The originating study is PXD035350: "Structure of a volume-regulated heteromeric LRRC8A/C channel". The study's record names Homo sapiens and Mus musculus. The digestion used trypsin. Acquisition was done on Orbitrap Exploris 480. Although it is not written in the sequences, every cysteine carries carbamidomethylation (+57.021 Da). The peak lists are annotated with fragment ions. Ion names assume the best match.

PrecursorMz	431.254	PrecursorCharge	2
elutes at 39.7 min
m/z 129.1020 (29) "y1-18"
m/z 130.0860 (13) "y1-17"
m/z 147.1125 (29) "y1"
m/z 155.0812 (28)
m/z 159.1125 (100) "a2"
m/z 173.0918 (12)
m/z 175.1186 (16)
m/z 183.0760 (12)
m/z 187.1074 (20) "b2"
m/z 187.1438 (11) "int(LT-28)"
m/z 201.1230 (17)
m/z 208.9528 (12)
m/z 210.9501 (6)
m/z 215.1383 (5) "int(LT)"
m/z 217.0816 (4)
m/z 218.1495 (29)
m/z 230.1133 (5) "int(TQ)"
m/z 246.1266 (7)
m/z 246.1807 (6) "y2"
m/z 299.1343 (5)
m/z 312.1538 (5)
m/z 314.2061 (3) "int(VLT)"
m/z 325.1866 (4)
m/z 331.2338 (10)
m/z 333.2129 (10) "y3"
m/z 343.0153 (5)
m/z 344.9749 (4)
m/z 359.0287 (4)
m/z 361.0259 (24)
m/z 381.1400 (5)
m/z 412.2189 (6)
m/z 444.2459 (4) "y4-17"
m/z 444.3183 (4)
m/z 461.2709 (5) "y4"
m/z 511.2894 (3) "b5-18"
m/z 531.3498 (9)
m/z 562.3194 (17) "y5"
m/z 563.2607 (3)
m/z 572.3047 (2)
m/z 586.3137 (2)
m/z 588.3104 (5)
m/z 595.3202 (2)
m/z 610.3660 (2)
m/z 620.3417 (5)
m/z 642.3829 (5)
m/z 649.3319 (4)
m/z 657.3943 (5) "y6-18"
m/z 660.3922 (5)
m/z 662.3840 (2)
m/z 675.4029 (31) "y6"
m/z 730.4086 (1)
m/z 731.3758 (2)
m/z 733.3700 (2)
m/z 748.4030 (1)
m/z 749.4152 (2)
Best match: SVLTQSVK, 99%
Mods: none | Formula: C37H68N10O13 | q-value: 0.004 | Specificity: one end was not made by the enzyme